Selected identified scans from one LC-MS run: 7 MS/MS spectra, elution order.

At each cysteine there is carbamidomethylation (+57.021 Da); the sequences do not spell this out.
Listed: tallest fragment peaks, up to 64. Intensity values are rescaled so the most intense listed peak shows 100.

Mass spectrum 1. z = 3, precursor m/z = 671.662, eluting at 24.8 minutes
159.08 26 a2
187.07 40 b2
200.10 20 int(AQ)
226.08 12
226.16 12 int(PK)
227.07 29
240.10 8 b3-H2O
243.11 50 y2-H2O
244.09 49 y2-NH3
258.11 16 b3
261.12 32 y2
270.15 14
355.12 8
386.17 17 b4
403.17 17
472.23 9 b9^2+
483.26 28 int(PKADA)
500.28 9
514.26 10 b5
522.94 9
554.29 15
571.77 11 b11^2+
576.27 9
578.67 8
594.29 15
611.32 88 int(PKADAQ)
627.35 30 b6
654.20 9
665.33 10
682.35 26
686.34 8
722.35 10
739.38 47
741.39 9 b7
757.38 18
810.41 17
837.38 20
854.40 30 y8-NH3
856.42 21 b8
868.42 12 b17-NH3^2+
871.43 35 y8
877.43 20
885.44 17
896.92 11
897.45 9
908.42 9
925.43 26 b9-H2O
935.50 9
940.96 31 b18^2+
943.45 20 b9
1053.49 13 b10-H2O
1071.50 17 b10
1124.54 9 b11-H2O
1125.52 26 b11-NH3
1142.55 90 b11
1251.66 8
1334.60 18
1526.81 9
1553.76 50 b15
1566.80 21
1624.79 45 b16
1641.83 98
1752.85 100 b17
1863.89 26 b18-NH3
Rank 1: GEAQKLNDSQAPKADAQQN
Confidence in the match: 0.99
Neutral mass: 2011.964 Da
Order not shown by the fragments: G1-E2, P12-D15

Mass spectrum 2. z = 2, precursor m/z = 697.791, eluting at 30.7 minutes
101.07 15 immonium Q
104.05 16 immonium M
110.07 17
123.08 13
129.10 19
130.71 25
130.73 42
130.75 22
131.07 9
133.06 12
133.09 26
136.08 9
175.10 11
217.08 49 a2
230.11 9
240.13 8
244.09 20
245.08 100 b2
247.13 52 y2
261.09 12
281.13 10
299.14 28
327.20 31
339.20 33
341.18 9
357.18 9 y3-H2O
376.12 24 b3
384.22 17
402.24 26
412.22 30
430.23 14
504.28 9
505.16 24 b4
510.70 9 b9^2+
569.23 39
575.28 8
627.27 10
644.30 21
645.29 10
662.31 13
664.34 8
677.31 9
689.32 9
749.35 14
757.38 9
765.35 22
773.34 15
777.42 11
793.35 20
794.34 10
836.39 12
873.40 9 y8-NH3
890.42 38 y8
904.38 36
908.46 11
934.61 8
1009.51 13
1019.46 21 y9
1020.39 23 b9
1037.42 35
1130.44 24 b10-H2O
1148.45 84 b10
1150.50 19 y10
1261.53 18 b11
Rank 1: DEMEKSGQDQLD
Confidence in the match: 0.99
Neutral mass: 1393.567 Da
Order not shown by the fragments: D1-E2, K5-D9

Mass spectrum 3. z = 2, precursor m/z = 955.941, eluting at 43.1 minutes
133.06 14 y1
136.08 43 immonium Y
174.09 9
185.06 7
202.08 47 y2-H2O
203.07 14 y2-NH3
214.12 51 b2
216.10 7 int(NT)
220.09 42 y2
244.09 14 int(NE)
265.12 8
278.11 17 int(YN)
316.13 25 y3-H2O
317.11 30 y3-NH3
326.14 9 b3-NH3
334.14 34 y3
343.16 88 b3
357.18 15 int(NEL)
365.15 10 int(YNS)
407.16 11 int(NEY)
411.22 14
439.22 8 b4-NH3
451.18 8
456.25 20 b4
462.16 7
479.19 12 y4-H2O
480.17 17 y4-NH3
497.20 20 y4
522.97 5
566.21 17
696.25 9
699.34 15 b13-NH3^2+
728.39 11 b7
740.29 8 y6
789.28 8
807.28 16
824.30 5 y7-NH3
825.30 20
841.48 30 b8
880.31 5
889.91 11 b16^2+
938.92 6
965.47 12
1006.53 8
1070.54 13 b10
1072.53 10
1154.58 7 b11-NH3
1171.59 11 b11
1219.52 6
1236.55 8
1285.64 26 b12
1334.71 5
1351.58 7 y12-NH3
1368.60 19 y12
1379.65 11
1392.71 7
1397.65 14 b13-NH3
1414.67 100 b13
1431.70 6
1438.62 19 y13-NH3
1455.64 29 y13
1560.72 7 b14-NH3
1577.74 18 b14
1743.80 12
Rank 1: VNELSGKLDNTNEYNSN
Confidence in the match: 0.99
Neutral mass: 1909.867 Da
Order not shown by the fragments: V1-N2, G6-K7, D9-N10

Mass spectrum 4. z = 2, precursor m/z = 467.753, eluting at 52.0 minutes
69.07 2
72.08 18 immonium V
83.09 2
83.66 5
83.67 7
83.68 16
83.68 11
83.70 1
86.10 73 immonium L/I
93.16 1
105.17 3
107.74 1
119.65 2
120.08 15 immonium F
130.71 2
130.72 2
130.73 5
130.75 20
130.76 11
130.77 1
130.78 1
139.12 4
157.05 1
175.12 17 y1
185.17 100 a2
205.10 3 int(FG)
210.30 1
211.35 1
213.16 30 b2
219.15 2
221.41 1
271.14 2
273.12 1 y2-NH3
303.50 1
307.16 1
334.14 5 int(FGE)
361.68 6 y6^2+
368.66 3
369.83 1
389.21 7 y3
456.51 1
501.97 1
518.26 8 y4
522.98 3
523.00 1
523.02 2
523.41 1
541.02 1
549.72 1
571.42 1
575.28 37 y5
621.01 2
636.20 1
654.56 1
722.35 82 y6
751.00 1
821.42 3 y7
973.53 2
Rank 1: IVFGEVDR
Confidence in the match: 0.99
Neutral mass: 933.491 Da
Order not shown by the fragments: V6-D7

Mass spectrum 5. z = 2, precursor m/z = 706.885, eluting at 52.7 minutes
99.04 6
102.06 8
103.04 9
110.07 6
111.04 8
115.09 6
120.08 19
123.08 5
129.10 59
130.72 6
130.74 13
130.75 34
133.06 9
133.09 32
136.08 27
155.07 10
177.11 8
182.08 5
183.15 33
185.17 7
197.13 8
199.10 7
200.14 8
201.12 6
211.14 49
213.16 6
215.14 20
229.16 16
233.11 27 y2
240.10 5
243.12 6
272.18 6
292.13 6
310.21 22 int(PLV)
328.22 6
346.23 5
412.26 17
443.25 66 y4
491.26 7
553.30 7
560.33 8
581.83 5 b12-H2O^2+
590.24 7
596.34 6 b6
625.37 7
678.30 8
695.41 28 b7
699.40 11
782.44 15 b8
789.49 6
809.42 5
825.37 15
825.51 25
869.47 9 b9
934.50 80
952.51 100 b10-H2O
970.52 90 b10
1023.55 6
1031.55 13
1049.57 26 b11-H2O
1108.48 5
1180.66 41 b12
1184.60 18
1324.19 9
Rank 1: GDVKPVVSSTPLVD
Confidence in the match: 0.90
Neutral mass: 1411.755 Da
Order not shown by the fragments: G1-V6, P11-L12, V13-D14
Probable second peptide in the scan: FRQMDFPGESSN, charge 2, m/z 707.81; its peaks: y1 = 133.06 | y6 = 590.24 | b5 = 678.30 | b6 = 825.37 | b9 = 1108.48

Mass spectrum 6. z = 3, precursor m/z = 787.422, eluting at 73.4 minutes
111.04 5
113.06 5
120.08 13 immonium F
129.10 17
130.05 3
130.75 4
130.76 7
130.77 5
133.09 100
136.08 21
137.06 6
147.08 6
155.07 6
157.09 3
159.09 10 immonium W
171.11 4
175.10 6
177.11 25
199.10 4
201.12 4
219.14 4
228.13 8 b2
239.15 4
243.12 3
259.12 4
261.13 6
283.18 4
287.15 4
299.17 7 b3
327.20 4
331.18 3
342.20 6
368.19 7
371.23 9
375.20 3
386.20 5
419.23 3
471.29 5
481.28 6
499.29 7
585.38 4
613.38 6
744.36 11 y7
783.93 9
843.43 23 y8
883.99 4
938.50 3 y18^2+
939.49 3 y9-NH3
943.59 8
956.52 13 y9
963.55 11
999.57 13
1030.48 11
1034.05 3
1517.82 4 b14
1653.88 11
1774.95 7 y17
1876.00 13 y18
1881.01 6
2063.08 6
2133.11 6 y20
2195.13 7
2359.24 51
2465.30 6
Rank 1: LNAWTKSAEAFGKIVAERPGTN
Confidence in the match: 0.90
Neutral mass: 2359.244 Da
Order not shown by the fragments: L1-N2, K6-K13, A16-N22

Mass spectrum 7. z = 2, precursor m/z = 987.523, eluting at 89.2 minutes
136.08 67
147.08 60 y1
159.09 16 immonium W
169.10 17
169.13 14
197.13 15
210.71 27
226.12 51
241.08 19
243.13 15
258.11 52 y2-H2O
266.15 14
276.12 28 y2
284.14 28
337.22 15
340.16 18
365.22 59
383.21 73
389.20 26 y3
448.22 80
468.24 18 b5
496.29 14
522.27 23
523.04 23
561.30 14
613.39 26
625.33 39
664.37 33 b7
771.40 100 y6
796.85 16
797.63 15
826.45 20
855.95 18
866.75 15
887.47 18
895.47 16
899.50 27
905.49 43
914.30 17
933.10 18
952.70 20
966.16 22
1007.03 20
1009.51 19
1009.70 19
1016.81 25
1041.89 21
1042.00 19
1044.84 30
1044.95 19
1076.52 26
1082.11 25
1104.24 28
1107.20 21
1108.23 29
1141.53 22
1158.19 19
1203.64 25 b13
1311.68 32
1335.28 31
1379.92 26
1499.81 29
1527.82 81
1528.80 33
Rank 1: DALPAPVPGANSIPWVLEQ
Confidence in the match: 0.90
Neutral mass: 1973.031 Da
Order not shown by the fragments: D1-A5, P6-V7, P8-I13, P14-V16

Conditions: Derived from Homo sapiens. Cell pellets lysed in detergent buffer, MHC-I complexes immunoprecipitated with W6/32 beads, acid-eluted, peptides desalted on C18 stage tips; nanoLC C18 (56 or 106 min gradient) on Q Exactive HF, positive mode, top-20 DDA. Conditions of this sample: strain: Fibro-iPSC; material: cells; treatment: untreated; extract: MHC class I immunoprecipitation (W6/32). Take into account that no protease digestion was applied to these peptides. The mass spectrometer used for acquisition was Q Exactive HF.